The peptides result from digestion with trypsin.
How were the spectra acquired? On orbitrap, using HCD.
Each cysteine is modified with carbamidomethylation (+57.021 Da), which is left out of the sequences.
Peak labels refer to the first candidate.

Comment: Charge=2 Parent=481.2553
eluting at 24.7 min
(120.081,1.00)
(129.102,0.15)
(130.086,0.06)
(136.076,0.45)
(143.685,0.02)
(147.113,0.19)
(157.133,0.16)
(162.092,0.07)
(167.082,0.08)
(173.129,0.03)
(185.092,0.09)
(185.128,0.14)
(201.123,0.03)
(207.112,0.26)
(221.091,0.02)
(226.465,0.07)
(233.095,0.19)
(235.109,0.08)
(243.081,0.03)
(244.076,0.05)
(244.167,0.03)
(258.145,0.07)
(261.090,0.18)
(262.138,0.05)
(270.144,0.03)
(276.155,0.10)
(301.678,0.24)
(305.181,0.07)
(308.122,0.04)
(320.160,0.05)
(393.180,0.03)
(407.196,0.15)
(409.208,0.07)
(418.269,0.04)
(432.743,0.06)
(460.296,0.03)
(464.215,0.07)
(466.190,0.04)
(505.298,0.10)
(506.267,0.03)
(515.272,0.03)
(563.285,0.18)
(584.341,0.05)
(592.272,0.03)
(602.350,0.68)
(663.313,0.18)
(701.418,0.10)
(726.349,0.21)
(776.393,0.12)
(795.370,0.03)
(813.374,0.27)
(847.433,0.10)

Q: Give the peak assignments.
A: 602.350 = y(6) | 301.678 = y(6)^2+ | 233.095 = a(2) | 147.113 = y(1) | 261.090 = b(2) | 129.102 = y(1)-H2O | 505.298 = y(5) | 701.418 = y(7) | 258.145 = SLG internal | 305.181 = y(3) | 130.086 = y(1)-NH3 | 584.341 = y(6)-H2O | 418.269 = y(4) | 243.081 = b(2)-H2O | 201.123 = y(4)-NH3^2+

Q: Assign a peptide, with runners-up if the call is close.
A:
#1 EMVPSLGTK: 99%
Probably co-isolated: FSYGVMEK/2 at m/z 480.73, with 235.109 = b(2) | 276.155 = y(2) | 407.196 = y(3) | 506.267 = y(4) | 563.285 = y(5) | 726.349 = y(6) | 813.374 = y(7)